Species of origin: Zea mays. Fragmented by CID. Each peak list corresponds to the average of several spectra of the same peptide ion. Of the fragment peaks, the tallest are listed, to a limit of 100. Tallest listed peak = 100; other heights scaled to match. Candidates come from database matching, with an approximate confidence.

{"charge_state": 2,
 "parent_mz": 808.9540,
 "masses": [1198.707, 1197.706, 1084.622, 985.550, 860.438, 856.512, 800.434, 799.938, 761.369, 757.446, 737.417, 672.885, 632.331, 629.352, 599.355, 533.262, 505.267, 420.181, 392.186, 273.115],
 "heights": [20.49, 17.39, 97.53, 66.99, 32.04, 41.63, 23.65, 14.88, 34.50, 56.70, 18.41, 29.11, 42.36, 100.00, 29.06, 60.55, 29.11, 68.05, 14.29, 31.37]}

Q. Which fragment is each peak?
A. y(6) at 629.352; y(7) +K at 757.446; y(8) +V at 856.512; y(9) +E at 985.550; y(10) +V at 1084.622; y(11) +I at 1197.706; y(11)^2 at 599.355; y(12)^2 +F at 672.885; b(3) +SGQ at 273.115; b(4) +F at 420.181; b(5) +I at 533.262; b(6) +V at 632.331; b(7) +E at 761.369; b(8) +V at 860.438; a(4) at 392.186; a(5) at 505.267; precursor-H2O^2 at 799.938; precursor-NH3^2 at 800.434; y(11) isotope at 1198.707

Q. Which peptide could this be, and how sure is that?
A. SGQFIVEVKPQGISK
Confidence: 99%
Other candidates: none found

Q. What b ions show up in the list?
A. b3, b4, b5, b6, b7 and b8.